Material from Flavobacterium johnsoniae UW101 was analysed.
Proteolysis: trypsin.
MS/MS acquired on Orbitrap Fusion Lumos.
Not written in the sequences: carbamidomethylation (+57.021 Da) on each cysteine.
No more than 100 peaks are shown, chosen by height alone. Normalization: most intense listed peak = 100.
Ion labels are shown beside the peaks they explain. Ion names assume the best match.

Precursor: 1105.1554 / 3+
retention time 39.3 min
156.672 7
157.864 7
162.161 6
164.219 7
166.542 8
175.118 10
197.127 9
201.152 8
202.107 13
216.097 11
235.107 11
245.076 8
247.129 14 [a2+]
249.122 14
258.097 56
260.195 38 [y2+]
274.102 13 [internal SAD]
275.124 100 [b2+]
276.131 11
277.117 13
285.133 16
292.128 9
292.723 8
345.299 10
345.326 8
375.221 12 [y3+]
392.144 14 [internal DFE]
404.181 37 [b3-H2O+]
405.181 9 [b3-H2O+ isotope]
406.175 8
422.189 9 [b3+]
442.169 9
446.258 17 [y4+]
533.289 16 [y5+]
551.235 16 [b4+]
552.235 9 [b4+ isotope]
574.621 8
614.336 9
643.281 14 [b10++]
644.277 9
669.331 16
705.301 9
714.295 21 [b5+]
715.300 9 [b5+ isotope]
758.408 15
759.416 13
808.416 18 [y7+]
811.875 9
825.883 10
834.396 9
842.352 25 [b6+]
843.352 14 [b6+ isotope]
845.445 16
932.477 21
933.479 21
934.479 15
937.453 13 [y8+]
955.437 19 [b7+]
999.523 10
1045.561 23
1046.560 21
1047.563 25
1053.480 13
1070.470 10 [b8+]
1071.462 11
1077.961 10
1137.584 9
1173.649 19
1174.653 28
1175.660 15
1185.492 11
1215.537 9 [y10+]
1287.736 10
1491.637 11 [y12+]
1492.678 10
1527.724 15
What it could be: {"HHFEYQIDNTFFKDFEYDEFQSADIK": "near certain"}
Elemental formula: C154H205N35O48 | Monoisotopic mass: 3312.4676 Da | Mass error: -7.0 ppm | Bonds covered: 16 of 25 | From protein: DUF177 domain-containing protein (Fjoh_0648, A5FM91) | Species: Flavobacterium johnsoniae | Order not fixed by the main ion series: N9-T10, F11-D14, F15-E16, Y17-D18, F20-Q21, I25-K26
Probably mixed in: IITHPNFNGNTLDNDIMLIKLSSPATLNSR [z=3] - y1+ 175.12, y7+ 758.41, y8+ 845.45, y9+ 932.48, y10+ 1045.56, y11+ 1173.65